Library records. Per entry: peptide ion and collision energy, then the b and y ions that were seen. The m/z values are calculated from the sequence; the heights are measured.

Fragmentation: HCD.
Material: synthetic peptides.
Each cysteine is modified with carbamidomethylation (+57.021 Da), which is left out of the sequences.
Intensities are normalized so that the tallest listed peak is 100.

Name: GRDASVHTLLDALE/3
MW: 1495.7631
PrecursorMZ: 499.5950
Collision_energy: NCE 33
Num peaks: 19
148.060 38 y1
214.130 1 b2
261.145 5 y2
329.157 1 b3
362.180 9 b7(2+)
412.704 36 b8(2+)
456.245 1 y8(2+)
469.246 21 b9(2+)
487.226 1 b5
525.788 12 b10(2+)
583.302 100 b11(2+)
586.294 5 b6
618.820 30 b12(2+)
675.362 1 b13(2+)
723.353 5 b7
824.401 1 b8
937.485 1 b9
1165.596 1 b11
1236.633 1 b12

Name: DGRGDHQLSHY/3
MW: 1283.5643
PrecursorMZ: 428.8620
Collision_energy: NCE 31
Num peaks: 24
173.056 2 b2
182.081 65 y1
251.106 1 b5(2+)
260.132 2 y4(2+)
319.140 55 y2
319.636 47 b6(2+)
324.161 3 y5(2+)
329.157 5 b3
383.665 100 b7(2+)
386.178 14 b4
392.690 14 y6(2+)
406.172 38 y3
440.207 28 b8(2+)
478.715 7 y8(2+)
483.723 37 b9(2+)
501.205 71 b5
519.256 34 y4
552.253 10 b10(2+)
585.276 1 y10(2+)
638.264 57 b6
647.315 12 y5
766.323 7 b7
879.407 7 b8
966.439 10 b9

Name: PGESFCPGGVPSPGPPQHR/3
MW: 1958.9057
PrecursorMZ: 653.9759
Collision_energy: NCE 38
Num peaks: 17
155.081 37 b2
175.119 82 y1
284.124 54 b3
317.675 67 y5(2+)
346.185 18 y6(2+)
371.156 21 b4
394.712 84 y7(2+)
518.225 15 b5
537.289 39 y4
634.342 35 y5
678.255 25 b6
691.363 53 y6
788.416 93 y7
875.448 26 y8
889.351 16 b9
972.501 100 y9
988.419 18 b10

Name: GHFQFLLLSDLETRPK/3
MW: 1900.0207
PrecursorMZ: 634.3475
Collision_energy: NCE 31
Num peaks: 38
147.113 3 y1
195.088 37 b2
244.166 10 y2
251.161 1 y4(2+)
309.145 1 b5(2+)
315.682 2 y5(2+)
342.156 13 b3
365.687 9 b6(2+)
372.224 10 y6(2+)
400.267 5 y3
422.229 10 b7(2+)
429.738 5 y7(2+)
470.215 9 b4
473.254 20 y8(2+)
478.771 5 b8(2+)
501.314 34 y4
522.287 3 b9(2+)
529.796 12 y9(2+)
586.338 3 y10(2+)
617.283 34 b5
630.357 44 y5
642.880 2 y11(2+)
716.414 6 y12(2+)
730.367 68 b6
743.441 37 y6
780.443 6 y13(2+)
829.438 3 b14(2+)
843.451 71 b7
853.977 22 y14(2+)
858.468 39 y7
945.500 100 y8
956.535 11 b8
1043.567 2 b9
1058.584 42 y9
1158.594 7 b10
1171.668 16 y10
1284.752 3 y11
1431.821 3 y12

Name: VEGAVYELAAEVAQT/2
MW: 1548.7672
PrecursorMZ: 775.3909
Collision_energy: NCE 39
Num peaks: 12
120.066 34 y1
229.118 96 b2
248.124 26 y2
286.140 100 b3
319.161 6 y3
357.177 81 b4
456.245 8 b5
619.309 10 b6
748.351 31 b7
861.435 16 b8
932.472 13 b9
1003.509 8 b10

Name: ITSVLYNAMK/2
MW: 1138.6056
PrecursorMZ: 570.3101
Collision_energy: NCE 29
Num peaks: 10
147.113 24 y1
215.139 43 b2
278.153 3 y2
463.233 16 y4
463.244 16 y8(2+)
626.297 38 y5
739.381 58 y6
838.449 22 y7
925.481 100 y8
1026.529 44 y9

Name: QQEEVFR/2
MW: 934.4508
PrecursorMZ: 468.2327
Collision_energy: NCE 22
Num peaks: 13
175.119 24 y1
257.124 11 b2
322.187 100 y2
340.174 4 y5(2+)
386.167 1 b3
404.203 3 y6(2+)
421.256 58 y3
515.210 1 b4
550.298 41 y4
614.278 1 b5
679.341 64 y5
761.346 1 b6
807.400 3 y6

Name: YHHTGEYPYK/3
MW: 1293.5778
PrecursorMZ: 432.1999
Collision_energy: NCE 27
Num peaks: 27
147.113 46 y1
204.118 18 y3(2+)
219.598 6 b3(2+)
270.122 6 b4(2+)
285.650 8 y4(2+)
298.632 12 b5(2+)
301.130 20 b2
310.176 28 y2
363.154 41 b6(2+)
407.229 100 y3
429.206 5 y7(2+)
438.188 33 b3
444.685 43 b7(2+)
493.212 30 b8(2+)
497.735 24 y8(2+)
539.236 5 b4
566.265 64 y9(2+)
570.292 38 y4
574.743 2 b9(2+)
596.258 4 b5
699.335 14 y5
725.300 50 b6
756.356 26 y6
857.404 15 y7
888.363 38 b7
985.416 3 b8
994.463 5 y8

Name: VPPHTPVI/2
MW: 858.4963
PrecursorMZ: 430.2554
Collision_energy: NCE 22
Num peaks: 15
132.102 45 y1
197.128 45 b2
231.170 5 y2
315.174 32 b6(2+)
328.223 14 y3
364.708 42 b7(2+)
380.721 100 y7(2+)
429.271 7 y4
431.240 4 b4
532.288 22 b5
566.330 3 y5
629.341 27 b6
663.382 81 y6
728.409 47 b7
760.435 39 y7

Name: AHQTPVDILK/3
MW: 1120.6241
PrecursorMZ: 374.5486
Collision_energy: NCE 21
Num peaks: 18
147.113 12 y1
187.144 1 y3(2+)
209.103 8 b2
219.608 3 b4(2+)
244.658 3 y4(2+)
260.197 20 y2
268.135 21 b5(2+)
317.669 3 b6(2+)
337.162 6 b3
342.718 16 y6(2+)
373.281 13 y3
438.210 56 b4
488.308 100 y4
535.262 9 b5
587.376 21 y5
634.331 2 b6
684.429 13 y6
749.358 3 b7

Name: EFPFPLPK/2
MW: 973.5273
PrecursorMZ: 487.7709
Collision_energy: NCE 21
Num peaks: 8
147.113 3 y1
244.166 6 y2
277.118 12 b2
349.715 100 y6(2+)
357.250 2 y3
454.302 16 y4
601.371 6 y5
698.424 44 y6